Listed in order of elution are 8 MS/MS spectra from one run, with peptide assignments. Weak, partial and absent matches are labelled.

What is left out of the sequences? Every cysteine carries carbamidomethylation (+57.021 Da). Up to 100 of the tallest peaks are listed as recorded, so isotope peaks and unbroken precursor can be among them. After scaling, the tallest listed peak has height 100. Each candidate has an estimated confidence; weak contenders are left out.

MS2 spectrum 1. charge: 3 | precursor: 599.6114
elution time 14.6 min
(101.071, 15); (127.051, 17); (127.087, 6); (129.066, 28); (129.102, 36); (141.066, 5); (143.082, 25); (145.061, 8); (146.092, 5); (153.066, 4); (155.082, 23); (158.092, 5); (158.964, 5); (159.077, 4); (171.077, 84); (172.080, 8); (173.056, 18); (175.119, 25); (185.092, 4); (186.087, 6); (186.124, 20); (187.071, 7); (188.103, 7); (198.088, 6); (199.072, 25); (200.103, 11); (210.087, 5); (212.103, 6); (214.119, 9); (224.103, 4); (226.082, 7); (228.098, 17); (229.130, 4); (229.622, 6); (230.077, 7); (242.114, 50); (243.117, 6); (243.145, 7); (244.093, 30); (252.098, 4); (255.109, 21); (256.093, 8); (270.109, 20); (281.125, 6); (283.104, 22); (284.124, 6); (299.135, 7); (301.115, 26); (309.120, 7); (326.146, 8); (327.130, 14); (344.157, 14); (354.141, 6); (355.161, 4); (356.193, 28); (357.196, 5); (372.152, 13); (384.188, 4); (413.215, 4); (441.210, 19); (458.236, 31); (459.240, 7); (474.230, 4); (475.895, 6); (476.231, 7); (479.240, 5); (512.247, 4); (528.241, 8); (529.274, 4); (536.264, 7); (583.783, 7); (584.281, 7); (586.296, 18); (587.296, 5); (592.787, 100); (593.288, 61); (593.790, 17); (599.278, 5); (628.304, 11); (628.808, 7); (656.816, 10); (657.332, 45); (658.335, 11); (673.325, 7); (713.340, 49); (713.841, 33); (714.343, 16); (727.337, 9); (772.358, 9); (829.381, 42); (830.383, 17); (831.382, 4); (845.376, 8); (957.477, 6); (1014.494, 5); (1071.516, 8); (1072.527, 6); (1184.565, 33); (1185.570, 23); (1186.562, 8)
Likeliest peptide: GDAGAP[Oxidation]GAP[Oxidation]GGKGDAGAPGER (0.75)
Observed mass: 1795.812 Da
What each peak is: 175.119 (y1); 458.236 (y4); 229.622 (y4(2+)); 529.274 (y5); 586.296 (y6); 657.332 (y7); 772.358 (y8); 829.381 (y9); 957.477 (y10); 479.240 (y10(2+)); 1014.494 (y11); 1071.516 (y12); 536.264 (y12(2+)); 1184.565 (y13); 592.787 (y13(2+)); 628.304 (y14(2+)); 656.816 (y15(2+)); 713.340 (y16(2+)); 173.056 (b2); 244.093 (b3); 301.115 (b4); 372.152 (b5); 158.092 (y1-17); 344.157 (y3-17); 441.210 (y4-17); 512.247 (y5-17); 583.783 (y13-18(2+)); 226.082 (b3-18); 283.104 (b4-18); 354.141 (b5-18); 145.061 (a2); 101.071 (internal-AG-28); 127.087 (internal-PG-28); 129.066 (internal-AG); 143.082 (internal-P[Oxidation]G-28); 155.082 (internal-PG); 159.077 (internal-DA-28); 171.077 (internal-P[Oxidation]G); 185.092 (internal-AP[Oxidation]); 186.124 (internal-GK); 187.071 (internal-DA); 200.103 (internal-AGA); 228.098 (internal-P[Oxidation]GG); 242.114 (internal-GAP[Oxidation]); 243.145 (internal-GGK); 284.124 (internal-PGE); 299.135 (internal-GAP[Oxidation]G); 355.161 (internal-P[Oxidation]GAP[Oxidation]); 356.193 (internal-P[Oxidation]GGK); 413.215 (internal-P[Oxidation]GGKG); 528.241 (internal-P[Oxidation]GGKGD); 172.080 (internal-P[Oxidation]G isotope); 243.117 (internal-GAP[Oxidation] isotope); 357.196 (internal-P[Oxidation]GGK isotope); 459.240 (y4 isotope); 584.281 (y13-18(2+) isotope); 587.296 (y6 isotope); 593.288 (y13(2+) isotope); 593.790 (y13(2+) 2nd isotope); 628.808 (y14(2+) isotope); 658.335 (y7 isotope); 713.841 (y16(2+) isotope); 714.343 (y16(2+) 2nd isotope); 830.383 (y9 isotope); 831.382 (y9 2nd isotope); 1072.527 (y12 isotope); 1185.570 (y13 isotope)

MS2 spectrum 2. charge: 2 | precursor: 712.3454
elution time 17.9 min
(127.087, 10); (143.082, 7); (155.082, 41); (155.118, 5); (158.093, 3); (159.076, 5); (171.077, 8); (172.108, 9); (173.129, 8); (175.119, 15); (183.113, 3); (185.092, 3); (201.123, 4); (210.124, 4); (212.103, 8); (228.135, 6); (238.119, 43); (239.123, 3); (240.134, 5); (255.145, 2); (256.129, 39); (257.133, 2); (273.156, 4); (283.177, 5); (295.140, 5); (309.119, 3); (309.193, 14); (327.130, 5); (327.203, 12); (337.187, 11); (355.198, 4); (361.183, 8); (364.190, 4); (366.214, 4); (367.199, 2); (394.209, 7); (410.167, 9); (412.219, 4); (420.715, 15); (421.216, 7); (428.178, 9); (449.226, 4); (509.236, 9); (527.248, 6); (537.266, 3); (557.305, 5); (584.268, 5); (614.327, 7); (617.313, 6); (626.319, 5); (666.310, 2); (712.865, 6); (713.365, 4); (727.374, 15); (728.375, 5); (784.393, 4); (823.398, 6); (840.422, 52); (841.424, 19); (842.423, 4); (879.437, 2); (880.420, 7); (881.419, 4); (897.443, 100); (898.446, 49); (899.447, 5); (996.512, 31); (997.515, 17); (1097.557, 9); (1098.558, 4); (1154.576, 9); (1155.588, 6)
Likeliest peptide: GDPGTVGP[Oxidation]P[Oxidation]GPVGER (0.90)
Modified residues: oxidation on P8 and oxidation on P9 | Matched intensity: 85% | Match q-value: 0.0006 | Protein: Collagen alpha-2(V) chain (COL5A2, P05997) | Observed mass: 1422.676 Da
What each peak is: 175.119 (y1); 361.183 (y3); 557.305 (y5); 614.327 (y6); 727.374 (y7); 364.190 (y7(2+)); 840.422 (y8); 420.715 (y8(2+)); 897.443 (y9); 449.226 (y9(2+)); 996.512 (y10); 1097.557 (y11); 1154.576 (y12); 626.319 (y13(2+)); 327.130 (b4); 428.178 (b5); 527.248 (b6); 584.268 (b7); 158.093 (y1-17); 823.398 (y8-17); 879.437 (y9-18); 880.420 (y9-17); 617.313 (y13-18(2+)); 309.119 (b4-18); 410.167 (b5-18); 509.236 (b6-18); 127.087 (internal-PG-28); 143.082 (internal-GP[Oxidation]-28); 155.082 (internal-PG); 159.076 (internal-GT); 171.077 (internal-GP[Oxidation]); 173.129 (internal-TV-28); 183.113 (internal-TV-18); 201.123 (internal-TV); 238.119 (internal-PGT-18); 256.129 (internal-PGT); 355.198 (internal-PGTV); 367.199 (internal-P[Oxidation]GPV); 412.219 (internal-PGTVG); 537.266 (internal-P[Oxidation]P[Oxidation]GPVG); 239.123 (internal-PGT-18 isotope); 257.133 (internal-PGT isotope); 421.216 (y8(2+) isotope); 728.375 (y7 isotope); 841.424 (y8 isotope); 842.423 (y8 2nd isotope); 881.419 (y9-17 isotope); 898.446 (y9 isotope); 899.447 (y9 2nd isotope); 997.515 (y10 isotope); 1098.558 (y11 isotope); 1155.588 (y12 isotope)

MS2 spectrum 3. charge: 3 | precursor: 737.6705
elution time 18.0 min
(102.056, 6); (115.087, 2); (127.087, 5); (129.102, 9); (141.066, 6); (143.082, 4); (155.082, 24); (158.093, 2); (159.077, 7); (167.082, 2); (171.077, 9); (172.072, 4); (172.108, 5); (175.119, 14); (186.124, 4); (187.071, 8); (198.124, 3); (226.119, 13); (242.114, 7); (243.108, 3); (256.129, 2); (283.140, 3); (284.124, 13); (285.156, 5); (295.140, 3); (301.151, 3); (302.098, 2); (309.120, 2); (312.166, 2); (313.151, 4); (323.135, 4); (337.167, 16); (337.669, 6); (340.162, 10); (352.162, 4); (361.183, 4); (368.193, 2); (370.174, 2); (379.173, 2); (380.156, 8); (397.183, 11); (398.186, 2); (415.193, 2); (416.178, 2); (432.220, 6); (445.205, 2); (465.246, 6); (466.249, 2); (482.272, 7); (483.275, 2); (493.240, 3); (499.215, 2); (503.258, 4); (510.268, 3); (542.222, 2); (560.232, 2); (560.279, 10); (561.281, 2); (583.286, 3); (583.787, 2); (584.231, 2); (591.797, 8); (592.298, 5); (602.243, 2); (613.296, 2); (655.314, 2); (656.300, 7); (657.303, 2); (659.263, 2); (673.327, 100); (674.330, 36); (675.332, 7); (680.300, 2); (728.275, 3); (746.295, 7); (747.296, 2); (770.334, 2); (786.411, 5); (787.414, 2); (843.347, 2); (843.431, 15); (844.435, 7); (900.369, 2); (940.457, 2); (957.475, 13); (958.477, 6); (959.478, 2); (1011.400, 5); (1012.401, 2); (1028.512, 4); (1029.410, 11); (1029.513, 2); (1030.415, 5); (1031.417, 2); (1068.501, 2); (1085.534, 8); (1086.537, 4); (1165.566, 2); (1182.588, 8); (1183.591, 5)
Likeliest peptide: GEDGKDGSPGEPGANGLP[Oxidation]GAAGER (0.90)
Modified residues: oxidation on P18 | Matched intensity: 85% | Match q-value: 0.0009 | Protein: Collagen alpha-1(III) chain (COL3A1, P02461) | Observed mass: 2209.990 Da
What each peak is: 175.119 (y1); 361.183 (y3); 432.220 (y4); 503.258 (y5); 560.279 (y6); 673.327 (y7); 337.167 (y7(2+)); 786.411 (y8); 843.431 (y9); 957.475 (y10); 1028.512 (y11); 1085.534 (y12); 1182.588 (y13); 591.797 (y13(2+)); 187.071 (b2); 302.098 (b3); 602.243 (b6); 659.263 (b7); 746.295 (b8); 843.347 (b9); 900.369 (b10); 1029.410 (b11); 158.093 (y1-17); 415.193 (y4-17); 655.314 (y7-18); 656.300 (y7-17); 940.457 (y10-17); 1068.501 (y12-17); 1165.566 (y13-17); 583.286 (y13-17(2+)); 584.231 (b6-18); 1011.400 (b11-18); 159.077 (a2); 115.087 (internal-AA-28); 127.087 (internal-PG-28); 143.082 (internal-AA); 155.082 (internal-PG); 171.077 (internal-P[Oxidation]G); 172.072 (internal-NG); 186.124 (internal-GK); 226.119 (internal-PGA); 242.114 (internal-GSP); 243.108 (internal-GAN); 284.124 (internal-PGE); 285.156 (internal-NGL); 301.151 (internal-DGK); 313.151 (internal-P[Oxidation]GAA); 340.162 (internal-PGAN); 370.174 (internal-P[Oxidation]GAAG); 397.183 (internal-PGANG); 416.178 (internal-DGKD); 499.215 (internal-P[Oxidation]GAAGE); 510.268 (internal-PGANGL); 102.056 (Imm-E); 337.669 (y7(2+) isotope); 398.186 (internal-PGANG isotope); 561.281 (y6 isotope); 583.787 (y13-17(2+) isotope); 592.298 (y13(2+) isotope); 657.303 (y7-17 isotope); 674.330 (y7 isotope); 675.332 (y7 2nd isotope); 747.296 (b8 isotope); 787.414 (y8 isotope); 844.435 (y9 isotope); 958.477 (y10 isotope); 959.478 (y10 2nd isotope); 1012.401 (b11-18 isotope); 1029.513 (y11 isotope); 1030.415 (b11 isotope); 1031.417 (b11 2nd isotope); 1086.537 (y12 isotope); 1183.591 (y13 isotope)

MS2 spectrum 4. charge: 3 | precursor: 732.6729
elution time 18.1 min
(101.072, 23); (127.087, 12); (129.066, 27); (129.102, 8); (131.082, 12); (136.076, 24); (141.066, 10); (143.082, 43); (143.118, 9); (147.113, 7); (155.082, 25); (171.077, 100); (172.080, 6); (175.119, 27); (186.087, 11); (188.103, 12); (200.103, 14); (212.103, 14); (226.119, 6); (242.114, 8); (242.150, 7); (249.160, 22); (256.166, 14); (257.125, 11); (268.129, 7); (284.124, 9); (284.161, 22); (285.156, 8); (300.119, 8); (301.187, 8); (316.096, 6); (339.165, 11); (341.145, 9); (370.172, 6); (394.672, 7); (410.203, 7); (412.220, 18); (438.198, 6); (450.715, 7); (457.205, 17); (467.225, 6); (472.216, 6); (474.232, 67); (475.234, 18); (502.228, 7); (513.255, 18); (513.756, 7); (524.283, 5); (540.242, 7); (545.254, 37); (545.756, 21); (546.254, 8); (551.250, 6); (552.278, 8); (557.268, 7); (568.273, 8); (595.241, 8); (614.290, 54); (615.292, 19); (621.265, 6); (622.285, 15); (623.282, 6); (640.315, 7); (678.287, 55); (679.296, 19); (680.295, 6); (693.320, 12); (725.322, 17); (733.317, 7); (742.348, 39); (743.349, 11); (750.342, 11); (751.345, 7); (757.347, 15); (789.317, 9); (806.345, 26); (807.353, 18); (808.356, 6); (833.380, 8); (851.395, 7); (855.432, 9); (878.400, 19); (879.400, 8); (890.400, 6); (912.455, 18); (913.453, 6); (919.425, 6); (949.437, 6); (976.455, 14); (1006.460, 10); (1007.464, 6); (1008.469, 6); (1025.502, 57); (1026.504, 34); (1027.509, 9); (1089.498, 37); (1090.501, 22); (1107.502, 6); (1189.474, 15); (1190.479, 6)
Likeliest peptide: GAAGP[Oxidation]P[Oxidation]GPP[Oxidation]GAAGTP[Oxidation]GLQGM[Oxidation]P[Oxidation]GER (0.65)
Observed mass: 2194.997 Da
What each peak is: 175.119 (y1); 474.232 (y4); 621.265 (y5); 678.287 (y6); 806.345 (y7); 919.425 (y8); 976.455 (y9); 1089.498 (y10); 545.254 (y10(2+)); 129.066 (b2); 200.103 (b3); 257.125 (b4); 370.172 (b5); 540.242 (b7); 750.342 (b9); 878.400 (b11); 949.437 (b12); 1006.460 (b13); 1107.502 (b14); 457.205 (y4-17); 557.268 (y5-64); 614.290 (y6-64); 742.348 (y7-64); 789.317 (y7-17); 394.672 (y7-18(2+)); 855.432 (y8-64); 912.455 (y9-64); 1025.502 (y10-64); 513.255 (y10-64(2+)); 101.072 (a2); 242.114 (internal-AGP[Oxidation]); 268.129 (internal-P[Oxidation]GP); 284.124 (internal-GP[Oxidation]P[Oxidation]); 284.161 (internal-P[Oxidation]GL); 300.119 (internal-P[Oxidation]GE); 339.165 (internal-PP[Oxidation]GA); 341.145 (internal-GP[Oxidation]P[Oxidation]G); 410.203 (internal-PP[Oxidation]GAA); 412.220 (internal-P[Oxidation]GLQ); 438.198 (internal-P[Oxidation]GPP[Oxidation]G); 467.225 (internal-PP[Oxidation]GAAG); 551.250 (internal-P[Oxidation]P[Oxidation]GPP[Oxidation]G); 475.234 (y4 isotope); 513.756 (y10-64(2+) isotope); 545.756 (y10(2+) isotope); 546.254 (y10(2+) 2nd isotope); 615.292 (y6-64 isotope); 679.296 (y6 isotope); 680.295 (y6 2nd isotope); 743.349 (y7-64 isotope); 751.345 (b9 isotope); 807.353 (y7 isotope); 808.356 (y7 2nd isotope); 879.400 (b11 isotope); 913.453 (y9-64 isotope); 1007.464 (b13 isotope); 1008.469 (b13 2nd isotope); 1026.504 (y10-64 isotope); 1027.509 (y10-64 2nd isotope); 1090.501 (y10 isotope)

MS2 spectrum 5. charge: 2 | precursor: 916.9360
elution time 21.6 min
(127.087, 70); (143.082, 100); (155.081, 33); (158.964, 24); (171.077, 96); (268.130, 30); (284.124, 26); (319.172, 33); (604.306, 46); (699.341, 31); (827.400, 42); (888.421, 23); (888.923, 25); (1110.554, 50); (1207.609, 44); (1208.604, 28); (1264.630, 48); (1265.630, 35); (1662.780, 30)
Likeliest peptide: GP[Oxidation]P[Oxidation]GPMGPP[Oxidation]GLAGPPGESGR (0.20); or GPP[Oxidation]GPM[Oxidation]GPP[Oxidation]GLAGPPGESGR (0.05); or GPP[Oxidation]GP[Oxidation]MGPP[Oxidation]GLAGPPGESGR (0.05)
Observed mass: 1831.857 Da
What each peak is (first sequence): 319.172 (y3); 699.341 (y7); 827.400 (y9); 1110.554 (y12); 1207.609 (y13); 604.306 (y13(2+)); 1264.630 (y14); 1662.780 (y18); 888.421 (y19(2+)); 171.077 (b2); 284.124 (b3); 143.082 (a2); 127.087 (internal-GP-28); 155.081 (internal-GP); 268.130 (internal-P[Oxidation]GP); 888.923 (y19(2+) isotope); 1208.604 (y13 isotope); 1265.630 (y14 isotope)

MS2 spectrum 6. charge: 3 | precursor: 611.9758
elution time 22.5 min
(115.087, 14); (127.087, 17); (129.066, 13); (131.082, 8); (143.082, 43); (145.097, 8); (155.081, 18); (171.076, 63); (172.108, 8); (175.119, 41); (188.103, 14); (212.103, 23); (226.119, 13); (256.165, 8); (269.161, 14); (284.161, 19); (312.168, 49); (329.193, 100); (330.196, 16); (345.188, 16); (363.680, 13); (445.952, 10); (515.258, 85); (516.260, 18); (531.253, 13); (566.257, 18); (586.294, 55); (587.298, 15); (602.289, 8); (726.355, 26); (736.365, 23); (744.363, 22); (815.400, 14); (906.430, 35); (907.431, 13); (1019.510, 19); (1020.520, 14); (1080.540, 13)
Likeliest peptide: GPP[Oxidation]GP[Oxidation]QGLP[Oxidation]GLAGTAGEPGR (0.35); or GP[Oxidation]P[Oxidation]GPQGLP[Oxidation]GLAGTAGEPGR (0.35)
Observed mass: 1832.906 Da
What each peak is (first sequence): 175.119 (y1); 329.193 (y3); 515.258 (y5); 586.294 (y6); 744.363 (y8); 815.400 (y9); 155.081 (b2); 566.257 (b6); 736.365 (b8); 906.430 (b10); 1019.510 (b11); 312.168 (y3-17); 726.355 (y8-18); 363.680 (y8-18(2+)); 1080.540 (y12-18); 127.087 (a2); 129.066 (internal-AG); 143.082 (internal-P[Oxidation]G-28); 171.076 (internal-P[Oxidation]G); 284.161 (internal-GLP[Oxidation]); 330.196 (y3 isotope); 516.260 (y5 isotope); 587.298 (y6 isotope); 907.431 (b10 isotope); 1020.520 (b11 isotope)

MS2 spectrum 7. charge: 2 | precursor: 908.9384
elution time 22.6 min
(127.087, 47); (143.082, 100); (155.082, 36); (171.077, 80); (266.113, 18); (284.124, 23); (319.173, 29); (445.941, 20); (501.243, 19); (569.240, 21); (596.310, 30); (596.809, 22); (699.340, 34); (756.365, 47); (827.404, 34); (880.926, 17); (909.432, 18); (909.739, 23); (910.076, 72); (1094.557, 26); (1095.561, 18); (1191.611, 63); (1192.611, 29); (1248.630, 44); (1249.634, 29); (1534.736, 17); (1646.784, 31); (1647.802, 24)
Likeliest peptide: GP[Oxidation]P[Oxidation]GPMGPPGLAGPPGESGR (0.15); or GP[Oxidation]P[Oxidation]GPMGPPGIAGPPGESGR (0.15)
Observed mass: 1815.862 Da
What each peak is (first sequence): 319.173 (y3); 699.340 (y7); 756.365 (y8); 827.404 (y9); 1094.557 (y12); 1191.611 (y13); 596.310 (y13(2+)); 1248.630 (y14); 1646.784 (y18); 171.077 (b2); 284.124 (b3); 569.240 (b6); 266.113 (b3-18); 143.082 (a2); 127.087 (internal-GP-28); 155.082 (internal-GP); 596.809 (y13(2+) isotope); 1095.561 (y12 isotope); 1192.611 (y13 isotope); 1249.634 (y14 isotope)

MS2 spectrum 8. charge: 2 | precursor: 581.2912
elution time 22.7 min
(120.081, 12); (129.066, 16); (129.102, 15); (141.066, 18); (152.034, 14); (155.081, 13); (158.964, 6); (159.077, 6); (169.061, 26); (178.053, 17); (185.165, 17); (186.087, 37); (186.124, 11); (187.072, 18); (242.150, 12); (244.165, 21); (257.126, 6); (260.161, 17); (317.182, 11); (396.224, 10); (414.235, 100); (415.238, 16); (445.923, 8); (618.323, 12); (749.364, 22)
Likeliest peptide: GQAGVMGFPGP[Oxidation]K (0.50); or GQAGVMGFP[Oxidation]GPK (0.25)
Observed mass: 1160.568 Da
What each peak is (first sequence): 260.161 (y2); 317.182 (y3); 414.235 (y4); 618.323 (y6); 749.364 (y7); 186.087 (b2); 257.126 (b3); 129.102 (y1-18); 242.150 (y2-18); 396.224 (y4-18); 169.061 (b2-17); 129.066 (internal-AG); 155.081 (internal-PG); 120.081 (Imm-F); 415.238 (y4 isotope)

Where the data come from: Derived from Homo sapiens. Experimental condition: material: Achilles tendon; extract: fascicle (laser capture). The sample was digested using trypsin. Recorded on Q Exactive.